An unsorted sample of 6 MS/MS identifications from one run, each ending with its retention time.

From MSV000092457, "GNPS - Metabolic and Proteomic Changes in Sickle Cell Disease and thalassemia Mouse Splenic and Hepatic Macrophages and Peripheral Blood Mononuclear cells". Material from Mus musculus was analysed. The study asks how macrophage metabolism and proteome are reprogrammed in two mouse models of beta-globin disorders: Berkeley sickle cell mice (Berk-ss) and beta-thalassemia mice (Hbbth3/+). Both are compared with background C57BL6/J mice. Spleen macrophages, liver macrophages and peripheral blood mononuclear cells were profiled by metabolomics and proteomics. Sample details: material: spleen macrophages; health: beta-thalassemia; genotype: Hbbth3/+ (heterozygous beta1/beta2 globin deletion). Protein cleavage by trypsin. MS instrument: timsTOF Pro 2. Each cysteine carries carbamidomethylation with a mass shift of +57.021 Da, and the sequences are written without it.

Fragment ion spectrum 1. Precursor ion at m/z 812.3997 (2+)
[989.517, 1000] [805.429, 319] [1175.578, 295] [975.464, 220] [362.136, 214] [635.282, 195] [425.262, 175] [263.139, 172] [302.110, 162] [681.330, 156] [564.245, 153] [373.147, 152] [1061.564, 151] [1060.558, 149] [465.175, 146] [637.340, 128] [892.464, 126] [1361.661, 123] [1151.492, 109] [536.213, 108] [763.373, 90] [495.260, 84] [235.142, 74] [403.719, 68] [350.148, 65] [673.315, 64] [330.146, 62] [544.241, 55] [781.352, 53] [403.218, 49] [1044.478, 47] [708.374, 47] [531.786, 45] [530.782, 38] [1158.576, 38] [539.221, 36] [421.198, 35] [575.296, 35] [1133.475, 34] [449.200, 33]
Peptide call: VYWDAPSPAPDHIR - confident
Annotated peaks: y9 = 989.517, y7 = 805.429, y11 = 1175.578, b5 = 635.282, y3 = 425.262, b2 = 263.139, y12^2+ = 681.330, b4 = 564.245, WDA internal = 373.147, y10 isotope = 1061.564, y10 = 1060.558, YWD internal = 465.175, y5 = 637.340, y8 = 892.464, y12 = 1361.661, YWDA internal = 536.213, y9^2+ = 495.260, a2 = 235.142, YW internal = 350.148, y7^2+ = 403.218, y6 = 708.374, y10^2+ = 530.782
Retention time: 22.7 min

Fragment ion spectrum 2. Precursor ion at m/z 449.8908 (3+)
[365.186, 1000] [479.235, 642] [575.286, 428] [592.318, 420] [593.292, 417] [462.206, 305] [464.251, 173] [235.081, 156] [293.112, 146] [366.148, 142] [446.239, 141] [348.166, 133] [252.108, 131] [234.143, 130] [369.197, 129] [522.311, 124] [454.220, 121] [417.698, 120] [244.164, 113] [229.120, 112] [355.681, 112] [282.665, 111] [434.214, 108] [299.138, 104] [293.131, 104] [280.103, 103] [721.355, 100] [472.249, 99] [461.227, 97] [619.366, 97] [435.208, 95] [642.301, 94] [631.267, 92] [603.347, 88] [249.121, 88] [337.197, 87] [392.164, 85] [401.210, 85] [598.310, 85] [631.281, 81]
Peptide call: LNHNLYEVMSK - confident
Annotated peaks: b3 = 365.186, b4 = 479.235, b5-NH3 = 575.286, b5 = 592.318, y5 = 593.292, b4-NH3 = 462.206, y4 = 464.251, YE internal = 293.112, NHN internal = 366.148, y4-H2O = 446.239, b3-NH3 = 348.166, NH internal = 252.108, y2 = 234.143, b4-H2O = 461.227, a3 = 337.197
Retention time: 20.0 min

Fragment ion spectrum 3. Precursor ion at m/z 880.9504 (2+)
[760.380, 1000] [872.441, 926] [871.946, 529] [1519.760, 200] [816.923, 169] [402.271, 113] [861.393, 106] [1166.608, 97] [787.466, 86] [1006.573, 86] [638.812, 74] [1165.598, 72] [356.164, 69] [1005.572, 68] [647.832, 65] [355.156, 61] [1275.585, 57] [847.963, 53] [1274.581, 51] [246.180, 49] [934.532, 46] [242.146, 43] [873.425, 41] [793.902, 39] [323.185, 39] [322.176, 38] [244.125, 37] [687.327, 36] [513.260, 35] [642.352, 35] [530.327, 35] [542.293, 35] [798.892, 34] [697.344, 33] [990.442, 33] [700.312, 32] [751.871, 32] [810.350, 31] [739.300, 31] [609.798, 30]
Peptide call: QLPEQCAFKEQGVVK - confident
Annotated peaks: y13^2+ = 760.380, p-NH3^2+ = 872.441, p-H2O^2+ = 871.946, y13 = 1519.760, y14^2+ = 816.923, y4 = 402.271, y10 isotope = 1166.608, y7 = 787.466, y9 isotope = 1006.573, y11-NH3^2+ = 638.812, y10 = 1165.598, y9 = 1005.572, y2 = 246.180, y8 = 934.532, b2 = 242.146, b3-NH3 = 322.176, y6-NH3 = 642.352, y5 = 530.327, b14-H2O^2+ = 798.892, b12-NH3^2+ = 700.312, y13-NH3^2+ = 751.871, b7-NH3 = 810.350, b6-NH3 = 739.300
Retention time: 18.9 min

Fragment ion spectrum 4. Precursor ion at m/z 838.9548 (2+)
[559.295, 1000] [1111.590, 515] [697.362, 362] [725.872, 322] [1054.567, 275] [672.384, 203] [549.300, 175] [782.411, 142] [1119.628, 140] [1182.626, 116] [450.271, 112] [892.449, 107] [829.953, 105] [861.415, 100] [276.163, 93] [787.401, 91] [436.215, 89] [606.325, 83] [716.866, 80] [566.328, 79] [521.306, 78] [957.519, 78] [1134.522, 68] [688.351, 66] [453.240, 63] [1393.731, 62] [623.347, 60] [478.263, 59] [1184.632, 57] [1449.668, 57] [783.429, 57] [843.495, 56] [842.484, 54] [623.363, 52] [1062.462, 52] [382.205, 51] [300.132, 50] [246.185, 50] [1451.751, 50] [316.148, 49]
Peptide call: LLGPNAGPDGLIPWTR - confident
Annotated peaks: y4 = 559.295, y10 = 1111.590, y13^2+ = 697.362, y14^2+ = 725.872, y9 = 1054.567, y5 = 672.384, b6-NH3 = 549.300, y15^2+ = 782.411, y11 = 1182.626, b10 = 892.449, p-H2O^2+ = 829.953, y2 = 276.163, b7-NH3 = 606.325, y14-H2O^2+ = 716.866, b6 = 566.328, y8 = 957.519, y13-H2O^2+ = 688.351, y13 = 1393.731, b7 = 623.347, b5-NH3 = 478.263, y7 isotope = 843.495, y7 = 842.484, LGPN internal = 382.205
Retention time: 37.4 min

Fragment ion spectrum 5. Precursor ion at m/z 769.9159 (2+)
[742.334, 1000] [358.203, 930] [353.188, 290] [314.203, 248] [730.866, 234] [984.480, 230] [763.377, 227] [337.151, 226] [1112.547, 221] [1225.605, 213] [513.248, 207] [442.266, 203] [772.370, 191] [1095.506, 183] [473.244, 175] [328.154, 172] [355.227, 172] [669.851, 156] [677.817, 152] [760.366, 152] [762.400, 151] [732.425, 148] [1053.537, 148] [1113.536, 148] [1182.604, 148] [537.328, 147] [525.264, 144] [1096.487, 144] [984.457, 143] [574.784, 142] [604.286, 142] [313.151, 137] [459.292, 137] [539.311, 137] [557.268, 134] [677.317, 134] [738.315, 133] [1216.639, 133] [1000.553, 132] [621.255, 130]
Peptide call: SLLIQNKPGDDPNK - confident
Annotated peaks: y7 = 742.334, y3 = 358.203, b3 = 314.203, y9 = 984.480, y10 = 1112.547, y11 = 1225.605, y10-NH3 = 1095.506, y4 = 473.244, y12^2+ = 669.851
Retention time: 15.2 min

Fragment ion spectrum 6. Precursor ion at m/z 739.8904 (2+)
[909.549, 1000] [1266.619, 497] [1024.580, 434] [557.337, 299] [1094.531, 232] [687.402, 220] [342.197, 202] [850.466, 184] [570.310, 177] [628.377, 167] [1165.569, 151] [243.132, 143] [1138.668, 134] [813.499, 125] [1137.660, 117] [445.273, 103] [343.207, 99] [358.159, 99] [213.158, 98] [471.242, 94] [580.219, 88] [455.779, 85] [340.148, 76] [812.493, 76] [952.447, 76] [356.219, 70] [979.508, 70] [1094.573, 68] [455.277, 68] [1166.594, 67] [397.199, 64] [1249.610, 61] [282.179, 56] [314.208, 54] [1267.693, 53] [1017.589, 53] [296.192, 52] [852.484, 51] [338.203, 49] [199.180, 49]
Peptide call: VITADEYLENALK - confident
Annotated peaks: y11 = 1266.619, y9 = 1094.531, y6 = 687.402, y7 = 850.466, y10 = 1165.569, y4 = 445.273, b2 = 213.158, y8 = 979.508, b3 = 314.208
Likely also present: VLELDPALAPVVSR (2+, m/z 739.93): y5 = 557.337, b5 = 570.310, y6 = 628.377, y8 = 812.493, y9 = 909.549, y10 = 1024.580, y11 = 1137.660
Retention time: 34.3 min